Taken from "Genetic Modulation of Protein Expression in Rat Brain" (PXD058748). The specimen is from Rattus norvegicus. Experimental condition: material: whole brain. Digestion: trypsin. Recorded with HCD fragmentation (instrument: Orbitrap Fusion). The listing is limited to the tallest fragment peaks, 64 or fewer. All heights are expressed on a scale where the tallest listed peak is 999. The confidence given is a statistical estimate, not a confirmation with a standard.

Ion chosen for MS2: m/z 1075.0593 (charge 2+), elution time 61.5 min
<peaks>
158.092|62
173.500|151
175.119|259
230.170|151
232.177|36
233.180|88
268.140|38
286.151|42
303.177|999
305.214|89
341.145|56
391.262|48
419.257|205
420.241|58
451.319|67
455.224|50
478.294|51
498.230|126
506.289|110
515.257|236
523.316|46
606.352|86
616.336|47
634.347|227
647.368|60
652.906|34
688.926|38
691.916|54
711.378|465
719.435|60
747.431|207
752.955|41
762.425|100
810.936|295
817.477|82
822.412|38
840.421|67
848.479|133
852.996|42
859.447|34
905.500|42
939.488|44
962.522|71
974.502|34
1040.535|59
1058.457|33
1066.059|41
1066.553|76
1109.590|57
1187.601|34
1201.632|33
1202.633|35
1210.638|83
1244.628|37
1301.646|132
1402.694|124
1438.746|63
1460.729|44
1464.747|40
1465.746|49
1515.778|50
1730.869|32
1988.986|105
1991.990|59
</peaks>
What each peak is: 175.119 = y1 +R; 303.177 = y3 +GA; 515.257 = y5 +PD; 711.378 = y7 +PV; 840.421 = y8 +E; 939.488 = y9 +V; 1040.535 = y10 +T; 1187.601 = y11 +F; 1244.628 = y12 +G; 1301.646 = y13 +G; 1402.694 = y14 +T; 1515.778 = y15 +L; 1730.869 = y17 +SQ; 419.257 = b1 +[TMTpro]-N; 506.289 = b2 +S; 634.347 = b3 +Q; 747.431 = b4 +L; 848.479 = b5 +T; 905.500 = b6 +G; 962.522 = b7 +G; 1109.590 = b8 +F; 1210.638 = b9 +T; 1438.746 = b11 +VE; 158.092 = y1-NH3; 286.151 = y3-NH3; 498.230 = y5-NH3; 616.336 = b3-H2O; 391.262 = a1; 478.294 = a2; 606.352 = a3; 719.435 = a4; 1066.059 = parent-H2O 2+; 1066.553 = parent-NH3 2+; 341.145 = int(PDGA); 305.214 = intact tag
Top candidate: [TMTpro]-NSQLTGGFTVEPVPDGAR
How sure: confident, 99%
Calculated monoisotopic mass: 2148.1136 Da; Precursor mass error: -4.4 ppm; Cleavages seen: 14 of 17; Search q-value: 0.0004; Species: Rattus norvegicus; Residues whose order the peaks leave open: P12-V13, P14-D15, G16-A17